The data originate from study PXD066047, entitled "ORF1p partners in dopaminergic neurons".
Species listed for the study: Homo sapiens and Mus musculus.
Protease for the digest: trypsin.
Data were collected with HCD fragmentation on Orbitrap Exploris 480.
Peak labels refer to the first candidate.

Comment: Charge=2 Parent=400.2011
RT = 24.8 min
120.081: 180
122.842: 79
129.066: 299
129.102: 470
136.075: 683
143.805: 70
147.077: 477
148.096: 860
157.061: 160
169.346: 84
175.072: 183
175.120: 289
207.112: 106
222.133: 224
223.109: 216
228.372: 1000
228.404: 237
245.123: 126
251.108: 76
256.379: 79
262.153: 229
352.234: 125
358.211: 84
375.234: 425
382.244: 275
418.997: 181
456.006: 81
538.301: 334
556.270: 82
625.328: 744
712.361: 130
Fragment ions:
625.33  y5
136.08  imm. Y
147.08  a2
375.23  y3
538.30  y4
175.12  y1
175.07  b2
157.06  b2-18
712.36  y6
358.21  y3-17
Ranking:
1. SSSYSIR [almost certain, 98%]
Modified residues: none | Precursor mass error: +0.6 ppm | Explained intensity: 41% | Bonds covered: 5 of 6 | Protein match: Zinc finger protein 318 (Znf318, Q99PP2) | Species: Mus musculus | Neutral mass: 798.388 Da